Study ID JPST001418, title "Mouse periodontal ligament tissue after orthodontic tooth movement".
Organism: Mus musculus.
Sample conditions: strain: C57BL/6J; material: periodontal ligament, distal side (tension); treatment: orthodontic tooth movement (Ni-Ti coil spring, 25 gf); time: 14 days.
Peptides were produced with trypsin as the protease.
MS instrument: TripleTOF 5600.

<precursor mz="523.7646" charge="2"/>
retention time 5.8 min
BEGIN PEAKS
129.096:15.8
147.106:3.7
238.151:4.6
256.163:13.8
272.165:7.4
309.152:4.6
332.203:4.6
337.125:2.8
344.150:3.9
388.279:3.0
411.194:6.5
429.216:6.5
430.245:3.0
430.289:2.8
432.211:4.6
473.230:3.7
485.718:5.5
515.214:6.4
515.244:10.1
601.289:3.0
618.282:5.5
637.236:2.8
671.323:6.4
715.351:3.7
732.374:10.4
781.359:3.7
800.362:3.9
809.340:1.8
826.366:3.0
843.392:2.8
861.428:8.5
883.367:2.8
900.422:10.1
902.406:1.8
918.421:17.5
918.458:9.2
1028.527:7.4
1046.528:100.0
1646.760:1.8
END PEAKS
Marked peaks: y7 at 732.374, y9 +GE at 918.421, b5 at 473.230, b6 +Q at 601.289, b7 +N at 715.351, b8 +Q at 843.392, b9 +G at 900.422, y4-NH3 at 429.216, b8-NH3 at 826.366, precursor-NH3^2+ at 515.244
Sequence: KGEGTQNQGK
P(correct): 99%
Lower-ranked matches: none
Chemical formula: C41H71N15O17; Monoisotopic mass: 1045.5152 Da; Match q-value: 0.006; Protein's organism: Mus musculus; Precursor neutral mass: 1045.515 Da; Residues whose order the peaks leave open: G2-E3, G4-T5